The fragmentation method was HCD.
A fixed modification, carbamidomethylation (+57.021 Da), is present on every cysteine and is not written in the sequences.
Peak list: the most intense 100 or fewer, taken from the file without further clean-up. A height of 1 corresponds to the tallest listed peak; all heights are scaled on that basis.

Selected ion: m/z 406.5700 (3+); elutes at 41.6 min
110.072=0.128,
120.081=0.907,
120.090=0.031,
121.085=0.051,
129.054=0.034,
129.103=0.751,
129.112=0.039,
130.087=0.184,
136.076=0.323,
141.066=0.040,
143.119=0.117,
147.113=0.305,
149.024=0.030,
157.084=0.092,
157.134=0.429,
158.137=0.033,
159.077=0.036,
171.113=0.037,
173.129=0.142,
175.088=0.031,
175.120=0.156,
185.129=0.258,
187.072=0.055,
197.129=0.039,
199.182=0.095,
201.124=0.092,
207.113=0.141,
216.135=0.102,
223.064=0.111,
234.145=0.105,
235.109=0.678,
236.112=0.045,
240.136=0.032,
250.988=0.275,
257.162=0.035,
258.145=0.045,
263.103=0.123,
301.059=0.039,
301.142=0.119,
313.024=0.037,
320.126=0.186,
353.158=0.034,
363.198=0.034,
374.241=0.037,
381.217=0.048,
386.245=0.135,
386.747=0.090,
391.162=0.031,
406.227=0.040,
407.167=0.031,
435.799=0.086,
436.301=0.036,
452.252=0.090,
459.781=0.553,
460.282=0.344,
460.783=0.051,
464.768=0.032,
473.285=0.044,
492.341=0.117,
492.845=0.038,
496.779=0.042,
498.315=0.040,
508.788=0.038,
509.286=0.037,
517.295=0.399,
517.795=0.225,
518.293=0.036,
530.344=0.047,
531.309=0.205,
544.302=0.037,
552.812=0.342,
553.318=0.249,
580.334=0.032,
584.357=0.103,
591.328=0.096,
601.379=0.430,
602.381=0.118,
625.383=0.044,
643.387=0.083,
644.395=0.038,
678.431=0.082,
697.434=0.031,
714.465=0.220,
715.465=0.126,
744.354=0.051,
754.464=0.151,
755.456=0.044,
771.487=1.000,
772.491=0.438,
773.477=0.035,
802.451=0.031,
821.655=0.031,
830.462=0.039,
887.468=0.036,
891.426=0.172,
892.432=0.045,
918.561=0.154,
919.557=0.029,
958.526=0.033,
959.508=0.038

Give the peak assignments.
374.241  y3
530.344  y4
601.379  y5
714.465  y6
771.487  y7
386.245  y7(2+)
918.561  y8
459.781  y8(2+)
517.295  y9(2+)
552.812  y10(2+)
185.129  b2
257.162  y4-17(2+)
584.357  y5-17
697.434  y6-17
754.464  y7-17
508.788  y9-17(2+)
544.302  y10-17(2+)
157.134  a2
120.081  immonium F
121.085  immonium F 13C
158.137  a2 13C
386.747  y7(2+) 13C
460.282  y8(2+) 13C
460.783  y8(2+) 13C2
509.286  y9-17(2+) 13C
517.795  y9(2+) 13C
518.293  y9(2+) 13C2
553.318  y10(2+) 13C
602.381  y5 13C
715.465  y6 13C
772.491  y7 13C
919.557  y8 13C

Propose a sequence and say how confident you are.
- IADFGLARLIE [99%]

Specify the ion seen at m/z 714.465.
At m/z 714.465 the ion is y6, which denotes the last 6 residues (LARLIE), charge 1+.